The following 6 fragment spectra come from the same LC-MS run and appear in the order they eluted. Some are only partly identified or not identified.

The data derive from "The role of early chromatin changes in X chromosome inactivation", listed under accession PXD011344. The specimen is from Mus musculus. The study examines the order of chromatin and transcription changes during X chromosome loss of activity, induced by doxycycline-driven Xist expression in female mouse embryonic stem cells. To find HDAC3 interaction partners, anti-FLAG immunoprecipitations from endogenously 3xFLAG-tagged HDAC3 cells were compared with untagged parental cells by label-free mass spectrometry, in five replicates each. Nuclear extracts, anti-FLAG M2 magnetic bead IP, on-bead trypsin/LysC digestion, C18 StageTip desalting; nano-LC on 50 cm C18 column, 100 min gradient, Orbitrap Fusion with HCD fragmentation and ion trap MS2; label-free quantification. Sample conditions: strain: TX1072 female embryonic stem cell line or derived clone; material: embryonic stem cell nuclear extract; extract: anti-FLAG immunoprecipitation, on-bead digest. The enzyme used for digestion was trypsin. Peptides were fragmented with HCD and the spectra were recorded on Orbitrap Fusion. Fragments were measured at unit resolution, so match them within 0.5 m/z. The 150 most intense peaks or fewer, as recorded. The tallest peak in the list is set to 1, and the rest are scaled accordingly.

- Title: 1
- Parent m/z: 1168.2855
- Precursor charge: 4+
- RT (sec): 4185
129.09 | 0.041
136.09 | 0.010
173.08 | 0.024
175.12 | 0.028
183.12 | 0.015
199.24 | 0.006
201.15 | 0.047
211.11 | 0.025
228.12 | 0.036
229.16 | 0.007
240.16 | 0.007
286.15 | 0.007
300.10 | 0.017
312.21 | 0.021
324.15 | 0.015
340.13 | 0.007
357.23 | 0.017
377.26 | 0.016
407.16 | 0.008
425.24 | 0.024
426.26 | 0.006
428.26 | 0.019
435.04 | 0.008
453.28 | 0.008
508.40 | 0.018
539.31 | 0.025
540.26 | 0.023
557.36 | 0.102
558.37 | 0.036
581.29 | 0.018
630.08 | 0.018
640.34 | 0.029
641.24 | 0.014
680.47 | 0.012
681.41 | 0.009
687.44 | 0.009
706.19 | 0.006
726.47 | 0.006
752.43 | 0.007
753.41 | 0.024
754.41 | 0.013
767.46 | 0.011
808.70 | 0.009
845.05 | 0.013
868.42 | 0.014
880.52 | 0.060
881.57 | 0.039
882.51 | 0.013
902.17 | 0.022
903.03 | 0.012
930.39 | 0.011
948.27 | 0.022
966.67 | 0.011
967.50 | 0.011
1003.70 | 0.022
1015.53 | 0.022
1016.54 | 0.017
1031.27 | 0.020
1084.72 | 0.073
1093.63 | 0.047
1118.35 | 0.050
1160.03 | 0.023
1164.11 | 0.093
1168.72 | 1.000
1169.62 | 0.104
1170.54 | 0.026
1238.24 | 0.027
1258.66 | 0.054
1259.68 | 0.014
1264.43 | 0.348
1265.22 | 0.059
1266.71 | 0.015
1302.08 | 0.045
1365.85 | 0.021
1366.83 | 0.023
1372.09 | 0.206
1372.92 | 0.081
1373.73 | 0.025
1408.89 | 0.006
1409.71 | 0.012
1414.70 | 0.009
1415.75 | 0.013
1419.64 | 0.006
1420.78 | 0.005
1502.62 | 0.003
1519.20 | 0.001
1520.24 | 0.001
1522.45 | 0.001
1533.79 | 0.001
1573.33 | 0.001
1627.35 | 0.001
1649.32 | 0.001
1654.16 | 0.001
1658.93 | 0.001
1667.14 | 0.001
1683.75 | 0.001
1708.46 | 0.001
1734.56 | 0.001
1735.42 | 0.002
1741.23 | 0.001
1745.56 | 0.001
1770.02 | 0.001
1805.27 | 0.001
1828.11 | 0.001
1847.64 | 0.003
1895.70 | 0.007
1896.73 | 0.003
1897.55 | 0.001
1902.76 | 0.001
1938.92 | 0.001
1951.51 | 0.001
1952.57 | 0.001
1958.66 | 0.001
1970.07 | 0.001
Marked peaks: 175.12 (y1), 312.21 (y2), 425.24 (y3), 640.34 (y5), 753.41 (y6), 377.26 (y6++), 868.42 (y7), 1015.53 (y8), 508.40 (y8++), 1258.66 (y10), 687.44 (y11++), 845.05 (y14++), 902.17 (y16++), 966.67 (y17++), 1372.09 (y35+++), 201.15 (b2), 300.10 (b3), 428.26 (b4), 557.36 (b5), 767.46 (b7), 880.52 (b8), 1084.72 (b19++), 183.12 (b2-H2O), 539.31 (b5-H2O), 1093.63 (b29-H2O+++), 173.08 (a2), 136.09 (Y immonium), 426.26 (y3 M+1), 558.37 (b5 M+1), 641.24 (y5 M+1), 754.41 (y6 M+1), 881.57 (b8 M+1), 1016.54 (y8 M+1), 1259.68 (y10 M+1)
Suggested sequence: TVVKEPLLPPDDDTRDNVYYYDEEGGGEEDQDFDLSQLHR as its M+1 isotope
Estimated confidence: 60%
Other contenders: TVVKEPLLPPDDDTRDNVYYYDEEGGGEEDQ(deam)DFDLSQLHR [10%]; TVVKEPLLPPDDDTRDN(deam)VYYYDEEGGGEEDQDFDLSQLHR [5%]
Precursor neutral mass: 4669.113 Da (M+1 peak)

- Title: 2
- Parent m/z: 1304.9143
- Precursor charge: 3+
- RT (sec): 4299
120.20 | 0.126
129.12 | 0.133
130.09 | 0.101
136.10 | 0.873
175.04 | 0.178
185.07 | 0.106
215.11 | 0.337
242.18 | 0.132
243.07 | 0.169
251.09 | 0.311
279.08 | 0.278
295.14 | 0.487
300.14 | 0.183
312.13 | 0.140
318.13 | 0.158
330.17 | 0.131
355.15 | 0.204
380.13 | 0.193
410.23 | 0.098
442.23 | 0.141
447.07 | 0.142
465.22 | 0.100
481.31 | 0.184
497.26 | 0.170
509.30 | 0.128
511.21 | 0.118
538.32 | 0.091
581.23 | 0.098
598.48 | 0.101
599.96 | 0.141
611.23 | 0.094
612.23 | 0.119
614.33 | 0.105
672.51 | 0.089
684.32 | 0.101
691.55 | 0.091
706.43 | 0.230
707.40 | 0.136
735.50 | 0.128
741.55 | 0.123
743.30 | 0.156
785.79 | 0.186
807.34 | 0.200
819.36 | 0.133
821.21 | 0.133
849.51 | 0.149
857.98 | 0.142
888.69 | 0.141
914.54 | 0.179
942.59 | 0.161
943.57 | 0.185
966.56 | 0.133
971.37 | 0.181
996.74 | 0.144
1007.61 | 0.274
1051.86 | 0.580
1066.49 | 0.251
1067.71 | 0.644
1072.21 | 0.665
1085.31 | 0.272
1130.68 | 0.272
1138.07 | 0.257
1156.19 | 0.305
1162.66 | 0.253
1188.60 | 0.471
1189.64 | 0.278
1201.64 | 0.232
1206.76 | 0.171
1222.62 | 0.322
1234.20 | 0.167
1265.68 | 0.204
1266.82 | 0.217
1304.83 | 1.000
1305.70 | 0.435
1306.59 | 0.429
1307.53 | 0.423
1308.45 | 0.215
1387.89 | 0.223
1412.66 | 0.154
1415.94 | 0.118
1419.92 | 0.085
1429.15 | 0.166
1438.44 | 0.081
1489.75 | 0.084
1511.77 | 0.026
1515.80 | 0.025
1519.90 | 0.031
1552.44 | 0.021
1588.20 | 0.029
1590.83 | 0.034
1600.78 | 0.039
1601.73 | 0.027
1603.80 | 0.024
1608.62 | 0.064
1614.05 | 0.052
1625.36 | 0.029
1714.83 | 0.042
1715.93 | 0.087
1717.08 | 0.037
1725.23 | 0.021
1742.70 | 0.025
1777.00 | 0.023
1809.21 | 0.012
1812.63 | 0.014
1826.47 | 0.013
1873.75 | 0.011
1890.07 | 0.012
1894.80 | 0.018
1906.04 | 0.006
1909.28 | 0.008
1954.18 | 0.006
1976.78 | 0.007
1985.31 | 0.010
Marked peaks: 295.14 (y2), 410.23 (y3), 511.21 (y4), 612.23 (y5), 1614.05 (y30++), 243.07 (b2), 330.17 (b3), 684.32 (b6), 943.57 (b9), 1051.86 (b30+++), 312.13 (b3-H2O), 538.32 (b5-H2O), 215.11 (a2), 743.30 (a7 or b15++), 120.20 (F immonium), 136.10 (Y immonium)
Suggested sequence: ELSPEQSTAGKPSDGSSALDRASQEDETYDFTTDYI as its M+2 isotope
Estimated confidence: 85%
Protein's organism: Mus musculus | Precursor neutral mass: 3911.721 Da (M+2 peak)

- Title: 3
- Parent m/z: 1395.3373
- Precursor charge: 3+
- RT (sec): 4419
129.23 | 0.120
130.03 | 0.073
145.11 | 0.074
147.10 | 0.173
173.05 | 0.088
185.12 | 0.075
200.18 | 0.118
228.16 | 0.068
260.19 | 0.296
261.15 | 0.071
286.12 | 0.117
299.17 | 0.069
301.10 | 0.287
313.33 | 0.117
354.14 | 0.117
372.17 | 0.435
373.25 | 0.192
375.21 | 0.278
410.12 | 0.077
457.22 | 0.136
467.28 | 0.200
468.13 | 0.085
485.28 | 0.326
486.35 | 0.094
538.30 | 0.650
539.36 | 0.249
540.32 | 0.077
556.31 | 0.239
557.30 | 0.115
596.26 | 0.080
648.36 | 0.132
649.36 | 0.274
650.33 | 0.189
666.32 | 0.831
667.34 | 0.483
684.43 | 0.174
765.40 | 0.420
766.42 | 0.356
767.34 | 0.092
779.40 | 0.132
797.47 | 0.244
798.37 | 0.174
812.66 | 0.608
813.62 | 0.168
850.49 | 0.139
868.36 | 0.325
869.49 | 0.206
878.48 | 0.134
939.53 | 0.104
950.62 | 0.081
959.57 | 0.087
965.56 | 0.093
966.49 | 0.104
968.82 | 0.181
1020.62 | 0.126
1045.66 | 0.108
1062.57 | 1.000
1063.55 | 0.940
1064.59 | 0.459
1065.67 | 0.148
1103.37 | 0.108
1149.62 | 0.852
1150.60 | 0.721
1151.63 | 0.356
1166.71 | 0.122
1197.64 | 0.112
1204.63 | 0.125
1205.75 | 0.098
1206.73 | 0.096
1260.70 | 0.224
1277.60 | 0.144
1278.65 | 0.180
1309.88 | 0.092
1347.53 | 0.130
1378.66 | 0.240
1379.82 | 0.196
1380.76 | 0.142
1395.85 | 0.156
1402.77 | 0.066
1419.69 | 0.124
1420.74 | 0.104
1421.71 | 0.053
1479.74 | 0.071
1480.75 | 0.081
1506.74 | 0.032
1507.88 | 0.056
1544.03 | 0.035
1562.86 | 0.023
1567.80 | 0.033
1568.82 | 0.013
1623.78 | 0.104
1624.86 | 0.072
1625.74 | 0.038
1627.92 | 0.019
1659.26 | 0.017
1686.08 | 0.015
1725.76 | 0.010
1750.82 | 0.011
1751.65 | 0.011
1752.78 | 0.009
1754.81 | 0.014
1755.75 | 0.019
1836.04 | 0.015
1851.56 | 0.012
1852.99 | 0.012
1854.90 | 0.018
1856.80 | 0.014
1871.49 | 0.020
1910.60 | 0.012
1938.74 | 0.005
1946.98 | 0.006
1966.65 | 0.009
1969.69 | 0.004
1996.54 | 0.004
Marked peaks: 147.10 (y1), 260.19 (y2), 375.21 (y3), 538.30 (y4), 666.32 (y5), 765.40 (y6), 878.48 (y7), 965.56 (y8), 1062.57 (y9), 1149.62 (y10), 1277.60 (y11), 1378.66 (y12), 1479.74 (y13), 1623.78 (y15), 812.66 (y15++), 1754.81 (y16), 173.05 (b2), 301.10 (b3), 372.17 (b4), 485.28 (b5), 556.31 (b6), 684.43 (b7), 797.47 (b8), 868.36 (b9), 939.53 (b10), 1204.63 (b12), 1419.69 (b14), 1506.74 (b15), 648.36 (y5-H2O), 649.36 (y5-NH3), 1260.70 (y11-NH3), 354.14 (b4-H2O), 467.28 (b5-H2O), 779.40 (b8-H2O), 850.49 (b9-H2O), 1402.77 (b14-NH3), 145.11 (a2), 457.22 (a5), 468.13 (b5-H2O M+1), 486.35 (b5 M+1), 539.36 (y4 M+1), 557.30 (b6 M+1), 869.49 (b9 M+1), 1150.60 (y10 M+1), 1205.75 (b12 M+1), 1379.82 (y12 M+1), 1420.74 (b14 M+1), 1480.75 (y13 M+1), 1624.86 (y15 M+1), 1755.75 (y16 M+1)
Suggested sequence: TAQALAQLAAQHSQSGSTTTSSWDMGSTTQSPSLVQYDLK as its M+1 isotope
Estimated confidence: 85%
Precursor neutral mass: 4182.990 Da (M+1 peak)

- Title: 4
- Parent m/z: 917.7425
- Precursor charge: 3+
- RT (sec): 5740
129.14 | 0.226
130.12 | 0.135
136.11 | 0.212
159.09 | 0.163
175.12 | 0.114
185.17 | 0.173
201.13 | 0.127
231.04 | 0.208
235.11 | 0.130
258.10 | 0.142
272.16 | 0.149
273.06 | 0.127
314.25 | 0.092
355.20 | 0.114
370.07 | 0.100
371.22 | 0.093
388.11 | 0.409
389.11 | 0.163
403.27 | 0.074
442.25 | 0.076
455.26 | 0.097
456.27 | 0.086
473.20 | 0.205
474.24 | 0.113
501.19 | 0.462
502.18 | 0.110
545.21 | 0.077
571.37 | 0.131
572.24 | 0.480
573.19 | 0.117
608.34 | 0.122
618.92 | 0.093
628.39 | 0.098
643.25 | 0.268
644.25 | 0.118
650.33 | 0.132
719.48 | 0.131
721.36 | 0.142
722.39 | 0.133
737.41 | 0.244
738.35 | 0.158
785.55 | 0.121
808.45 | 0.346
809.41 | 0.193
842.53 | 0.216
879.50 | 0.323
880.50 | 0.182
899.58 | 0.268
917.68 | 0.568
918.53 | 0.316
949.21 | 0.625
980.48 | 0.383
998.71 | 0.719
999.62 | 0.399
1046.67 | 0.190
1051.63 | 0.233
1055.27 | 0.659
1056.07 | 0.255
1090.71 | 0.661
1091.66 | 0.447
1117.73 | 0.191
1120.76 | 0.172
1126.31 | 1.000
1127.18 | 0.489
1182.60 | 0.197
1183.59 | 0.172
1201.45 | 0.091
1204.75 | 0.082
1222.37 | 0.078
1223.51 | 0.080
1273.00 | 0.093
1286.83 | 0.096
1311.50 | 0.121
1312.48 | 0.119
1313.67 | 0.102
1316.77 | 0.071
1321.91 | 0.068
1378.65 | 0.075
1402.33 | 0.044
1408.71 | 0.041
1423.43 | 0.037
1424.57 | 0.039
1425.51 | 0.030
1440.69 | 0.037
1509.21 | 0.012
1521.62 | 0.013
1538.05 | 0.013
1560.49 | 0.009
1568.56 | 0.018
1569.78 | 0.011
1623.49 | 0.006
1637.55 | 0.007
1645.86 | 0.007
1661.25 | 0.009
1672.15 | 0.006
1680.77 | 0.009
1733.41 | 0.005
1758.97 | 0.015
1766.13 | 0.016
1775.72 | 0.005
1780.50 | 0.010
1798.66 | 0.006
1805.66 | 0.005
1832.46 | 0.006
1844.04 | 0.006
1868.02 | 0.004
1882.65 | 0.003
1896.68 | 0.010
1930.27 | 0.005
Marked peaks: -
Suggested sequence: no confident match
Precursor neutral mass: 2750.206 Da

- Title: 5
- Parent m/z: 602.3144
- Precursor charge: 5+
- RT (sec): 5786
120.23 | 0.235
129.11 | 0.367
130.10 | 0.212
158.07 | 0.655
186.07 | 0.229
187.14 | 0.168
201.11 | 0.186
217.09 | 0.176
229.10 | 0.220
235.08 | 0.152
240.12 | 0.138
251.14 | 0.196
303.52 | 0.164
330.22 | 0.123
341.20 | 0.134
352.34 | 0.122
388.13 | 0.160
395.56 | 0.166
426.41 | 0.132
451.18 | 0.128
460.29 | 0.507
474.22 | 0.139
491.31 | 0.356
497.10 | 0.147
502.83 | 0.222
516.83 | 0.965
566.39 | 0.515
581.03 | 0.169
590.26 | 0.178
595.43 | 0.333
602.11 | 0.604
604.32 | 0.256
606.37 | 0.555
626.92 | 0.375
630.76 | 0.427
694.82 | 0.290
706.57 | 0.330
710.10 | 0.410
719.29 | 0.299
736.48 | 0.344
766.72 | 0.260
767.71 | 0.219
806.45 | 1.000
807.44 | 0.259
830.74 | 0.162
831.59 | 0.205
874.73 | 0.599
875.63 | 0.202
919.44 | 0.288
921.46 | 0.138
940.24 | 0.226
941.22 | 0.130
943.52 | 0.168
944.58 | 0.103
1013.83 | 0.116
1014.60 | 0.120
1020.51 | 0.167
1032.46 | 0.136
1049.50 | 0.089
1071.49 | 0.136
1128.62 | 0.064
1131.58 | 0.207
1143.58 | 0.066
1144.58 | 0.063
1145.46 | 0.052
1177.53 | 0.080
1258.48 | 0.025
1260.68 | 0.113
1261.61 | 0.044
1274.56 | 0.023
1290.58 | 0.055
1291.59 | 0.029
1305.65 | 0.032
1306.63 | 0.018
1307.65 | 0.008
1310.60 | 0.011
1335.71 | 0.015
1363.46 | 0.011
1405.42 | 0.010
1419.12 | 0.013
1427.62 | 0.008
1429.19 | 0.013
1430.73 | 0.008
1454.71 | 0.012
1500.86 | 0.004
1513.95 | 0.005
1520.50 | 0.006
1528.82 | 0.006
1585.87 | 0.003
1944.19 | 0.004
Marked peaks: 606.37 (y5), 806.45 (y7), 921.46 (y8), 1049.50 (y9), 1177.53 (y10), 1305.65 (y11), 710.10 (y12++), 766.72 (y13++), 830.74 (y14++), 874.73 (y15++), 940.24 (y16++), 1013.83 (y17++), 1071.49 (y18++), 186.07 (b2), 491.31 (b9++), 1128.62 (b10), 630.76 (b11++), 129.11 (y1-H2O), 1032.46 (y9-NH3), 736.48 (b7-NH3), 158.07 (a2), 120.23 (F immonium), 807.44 (y7 M+1), 1306.63 (y11 M+1)
Suggested sequence: NAFGLHLIDFMSEILKQKDAEPTNFK as its M+1 isotope
Estimated confidence: 98%
Protein's organism: Mus musculus | Precursor neutral mass: 3006.536 Da (M+1 peak)

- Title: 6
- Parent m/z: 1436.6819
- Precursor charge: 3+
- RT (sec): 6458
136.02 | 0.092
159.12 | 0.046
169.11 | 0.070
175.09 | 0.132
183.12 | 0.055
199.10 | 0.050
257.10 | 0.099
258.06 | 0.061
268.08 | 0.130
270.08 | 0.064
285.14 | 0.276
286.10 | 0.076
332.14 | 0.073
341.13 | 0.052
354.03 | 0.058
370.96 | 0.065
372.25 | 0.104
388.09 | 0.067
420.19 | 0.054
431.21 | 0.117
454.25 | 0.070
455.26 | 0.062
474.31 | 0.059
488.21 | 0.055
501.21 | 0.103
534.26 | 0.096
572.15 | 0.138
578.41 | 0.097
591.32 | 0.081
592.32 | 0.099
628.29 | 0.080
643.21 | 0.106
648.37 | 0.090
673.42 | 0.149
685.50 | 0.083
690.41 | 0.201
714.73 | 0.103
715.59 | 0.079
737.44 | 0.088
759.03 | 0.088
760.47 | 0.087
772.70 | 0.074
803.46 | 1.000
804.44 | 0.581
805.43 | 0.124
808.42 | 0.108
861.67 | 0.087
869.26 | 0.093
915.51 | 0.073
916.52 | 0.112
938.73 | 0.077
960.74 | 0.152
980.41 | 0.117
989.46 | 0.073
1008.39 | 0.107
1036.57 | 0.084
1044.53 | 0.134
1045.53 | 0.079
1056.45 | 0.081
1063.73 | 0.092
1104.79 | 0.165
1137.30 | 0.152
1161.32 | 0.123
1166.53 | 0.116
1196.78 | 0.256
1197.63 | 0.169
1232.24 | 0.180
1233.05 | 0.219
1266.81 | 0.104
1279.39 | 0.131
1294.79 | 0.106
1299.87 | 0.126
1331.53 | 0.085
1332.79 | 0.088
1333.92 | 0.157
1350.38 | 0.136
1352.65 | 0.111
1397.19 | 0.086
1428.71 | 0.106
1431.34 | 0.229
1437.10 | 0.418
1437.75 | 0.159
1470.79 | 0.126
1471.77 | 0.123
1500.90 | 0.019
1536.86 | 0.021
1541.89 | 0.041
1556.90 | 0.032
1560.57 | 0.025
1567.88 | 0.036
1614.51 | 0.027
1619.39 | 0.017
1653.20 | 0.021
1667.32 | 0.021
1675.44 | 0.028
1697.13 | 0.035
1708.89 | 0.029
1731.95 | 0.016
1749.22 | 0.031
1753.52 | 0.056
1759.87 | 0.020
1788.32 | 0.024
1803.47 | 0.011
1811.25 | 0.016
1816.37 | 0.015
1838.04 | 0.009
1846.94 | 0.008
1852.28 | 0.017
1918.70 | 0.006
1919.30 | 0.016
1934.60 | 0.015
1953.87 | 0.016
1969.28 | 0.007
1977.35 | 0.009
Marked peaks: 175.09 (y1), 431.21 (y3), 578.41 (y4), 803.46 (y6), 916.52 (y7), 1044.53 (y8), 1331.53 (y11), 1428.71 (y12), 285.14 (b2), 372.25 (b3), 1104.79 (b18++), 1161.32 (b19++), 1196.78 (b20++), 1232.24 (b21++), 1332.79 (b24++), 960.74 (b26+++), 1567.88 (b29++), 989.46 (b8-H2O), 1266.81 (b22-H2O++), 1431.34 (b26-H2O++), 257.10 (a2), 136.02 (Y immonium), 159.12 (W immonium), 804.44 (y6 M+1), 1045.53 (y8 M+1)
Suggested sequence: FHSTYEELTGWLREAEEELAASGGQSPTGEQIPQFQQR as its M+1 isotope
Estimated confidence: 55%
Other contenders: FHSTYEELTGWLREAEEELAASGGQ(deam)SPTGEQIPQFQQR [5%]
Precursor neutral mass: 4307.024 Da (M+1 peak)